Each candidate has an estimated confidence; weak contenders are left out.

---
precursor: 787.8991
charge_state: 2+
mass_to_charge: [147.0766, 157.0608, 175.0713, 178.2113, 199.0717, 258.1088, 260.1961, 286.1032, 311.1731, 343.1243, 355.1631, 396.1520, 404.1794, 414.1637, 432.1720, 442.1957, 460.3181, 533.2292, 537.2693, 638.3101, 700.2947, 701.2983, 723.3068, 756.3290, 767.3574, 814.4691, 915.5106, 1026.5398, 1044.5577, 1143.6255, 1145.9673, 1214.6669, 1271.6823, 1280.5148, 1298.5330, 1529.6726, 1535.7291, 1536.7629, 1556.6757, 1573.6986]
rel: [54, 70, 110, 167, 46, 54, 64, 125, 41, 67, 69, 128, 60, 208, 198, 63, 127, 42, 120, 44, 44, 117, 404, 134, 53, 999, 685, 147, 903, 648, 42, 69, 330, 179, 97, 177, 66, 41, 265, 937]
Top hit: SSEGAVETPQESILK (confidence 99%)
PTMs: none
Monoisotopic mass: 1573.7835 Da
Mass error: +0.1 ppm
Bond coverage: 9 of 14
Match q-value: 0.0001
Protein match: Bromodomain-containing protein 8 isoform X1 (LOC113509047, A0A7E5X4G7)
Location: 83-97
Residues whose order the peaks leave open: P9-E11, S12-I13, L14-K15
Labelled peaks: [(260.1961, "y2"), (460.3181, "y4"), (814.4691, "y7"), (915.5106, "y8"), (1044.5577, "y9"), (1143.6255, "y10"), (1214.6669, "y11"), (1271.6823, "y12"), (175.0713, "b2"), (432.1720, "b5"), (1026.5398, "y9-H2O"), (157.0608, "b2-H2O"), (286.1032, "b3-H2O"), (343.1243, "b4-H2O"), (414.1637, "b5-H2O"), (147.0766, "a2"), (404.1794, "a5"), (258.1088, "internal QE"), (355.1631, "internal PQE"), (442.1957, "internal PQES")]

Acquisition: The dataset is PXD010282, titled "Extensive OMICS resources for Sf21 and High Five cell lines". The study covers Spodoptera frugiperda and Trichoplusia ni. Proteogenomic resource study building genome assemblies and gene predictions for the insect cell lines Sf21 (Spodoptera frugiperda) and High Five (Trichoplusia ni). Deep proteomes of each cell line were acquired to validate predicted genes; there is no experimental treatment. Proteolysis was carried out with trypsin. These are deconvoluted peaks, so an ion of higher charge, the precursor included, can appear at its 1+ m/z.